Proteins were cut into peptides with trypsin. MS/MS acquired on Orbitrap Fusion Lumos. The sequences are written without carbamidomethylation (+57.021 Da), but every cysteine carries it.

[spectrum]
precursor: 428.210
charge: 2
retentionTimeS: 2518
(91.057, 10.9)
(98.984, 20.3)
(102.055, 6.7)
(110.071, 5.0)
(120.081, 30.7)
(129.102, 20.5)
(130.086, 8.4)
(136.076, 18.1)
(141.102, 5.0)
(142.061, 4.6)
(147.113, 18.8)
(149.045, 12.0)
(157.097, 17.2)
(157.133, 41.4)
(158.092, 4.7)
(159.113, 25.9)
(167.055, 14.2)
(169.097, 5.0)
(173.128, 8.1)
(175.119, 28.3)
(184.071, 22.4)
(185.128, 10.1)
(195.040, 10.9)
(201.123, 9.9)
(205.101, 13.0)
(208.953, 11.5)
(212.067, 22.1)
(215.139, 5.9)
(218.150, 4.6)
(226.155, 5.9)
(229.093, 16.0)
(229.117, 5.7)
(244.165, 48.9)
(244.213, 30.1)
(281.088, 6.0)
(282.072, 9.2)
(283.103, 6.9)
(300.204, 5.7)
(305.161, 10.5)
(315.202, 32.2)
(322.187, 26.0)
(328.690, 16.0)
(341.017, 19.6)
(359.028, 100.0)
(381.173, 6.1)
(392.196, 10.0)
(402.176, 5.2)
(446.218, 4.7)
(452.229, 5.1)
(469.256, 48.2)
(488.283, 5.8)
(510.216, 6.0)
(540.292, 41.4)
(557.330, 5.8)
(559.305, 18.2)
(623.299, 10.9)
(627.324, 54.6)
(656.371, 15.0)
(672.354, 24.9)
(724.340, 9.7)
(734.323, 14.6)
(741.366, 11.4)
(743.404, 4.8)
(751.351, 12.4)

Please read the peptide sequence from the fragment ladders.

With m/z 428.210 and charge 2+, the precursor has a neutral mass of 854.405 Da.

We read the y series from the C-terminus, starting from water plus a proton (19.018):
y1 175.119: +156.101 = R
y2 322.187: +147.068 = F
y3 469.256: +147.069 = F
y4 540.292: +71.036 = A
y5 627.324: +87.032 = S
y6 741.366: +114.042 = N
Intact peptide (MH+) less the final y ion: 114.05 = N

The matched peptide is NNSAFFR, calculated mass 854.404 Da.

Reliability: 0.99
Fragment annotation: 175.119 [y1], 322.187 [y2], 469.256 [y3], 540.292 [y4], 627.324 [y5], 741.366 [y6], 229.093 [b2], 158.092 [y1-NH3], 305.161 [y2-NH3], 452.229 [y3-NH3], 724.340 [y6-NH3], 212.067 [b2-NH3], 120.081 [Imm-F]